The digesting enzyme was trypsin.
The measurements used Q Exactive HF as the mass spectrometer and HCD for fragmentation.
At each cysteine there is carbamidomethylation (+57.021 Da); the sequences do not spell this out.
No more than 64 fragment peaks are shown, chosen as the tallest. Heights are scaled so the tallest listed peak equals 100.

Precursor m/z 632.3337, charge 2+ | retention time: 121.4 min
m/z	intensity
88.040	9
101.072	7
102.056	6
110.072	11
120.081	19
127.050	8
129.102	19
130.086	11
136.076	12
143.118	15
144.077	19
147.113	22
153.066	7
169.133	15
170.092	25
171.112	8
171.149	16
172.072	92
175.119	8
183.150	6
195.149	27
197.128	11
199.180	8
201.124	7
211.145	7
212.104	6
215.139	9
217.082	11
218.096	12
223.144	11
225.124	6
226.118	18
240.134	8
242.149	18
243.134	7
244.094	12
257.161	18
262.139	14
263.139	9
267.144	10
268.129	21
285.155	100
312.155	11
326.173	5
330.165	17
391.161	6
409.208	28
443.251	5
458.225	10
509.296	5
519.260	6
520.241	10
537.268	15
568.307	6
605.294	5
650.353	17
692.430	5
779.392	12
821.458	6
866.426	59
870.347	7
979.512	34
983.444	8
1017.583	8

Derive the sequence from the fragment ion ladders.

The neutral mass calculated from the precursor m/z 632.3337 and charge 2+ is 1262.653 Da.

y series | from C-terminus | start H2O + H+ (19.018):
y1 147.113: +128.095 = K
y2 262.139: +115.026 = D
y3 409.208: +147.069 = F
y4 537.268: +128.060 = Q
y5 650.353: +113.085 = L/I
y6 779.392: +129.039 = E
y7 866.426: +87.034 = S
y8 979.512: +113.086 = L/I
The last y ion falls 284.15 short of MH+, which corresponds to a gap consistent with Q + R

b series, read from the N-terminus, beginning at a proton (1.007):
b2 172.072: +171.065 = a gap consistent with G + N
b3 285.155: +113.083 = L/I

These singly charged ions give only part of the sequence: <171.065>LLSELQFDK. Each L may be isoleucine.

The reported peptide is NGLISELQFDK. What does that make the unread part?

Gap 171.065 -> NG (171.064)
The whole peptide comes to 1262.651 Da, against 1262.653 measured.

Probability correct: 0.99
Annotation: imm(D) (88.040); imm(Q) (101.072); imm(E) (102.056); imm(F) (120.081); y1-H2O (129.102); y1-NH3 (130.086); int. GL-CO (143.118); a2 (144.077); y1 (147.113); int. GL (171.112); b2 (172.072); int. IS (201.124); int. EL-CO (215.139); int. SE (217.082); int. EL-H2O (225.124); int. LQ (242.149); int. EL (243.134); a3 (257.161); y2 (262.139); b3-H2O (267.144); b3-NH3 (268.129); b3 (285.155); int. ISE-H2O (312.155); int. ISE (330.165); int. QFD (391.161); y3 (409.208); int. LISE (443.251); int. SELQ (458.225); y4-H2O (519.260); y4-NH3 (520.241); y4 (537.268); y5 (650.353); y6 (779.392); y7 (866.426); y8 (979.512)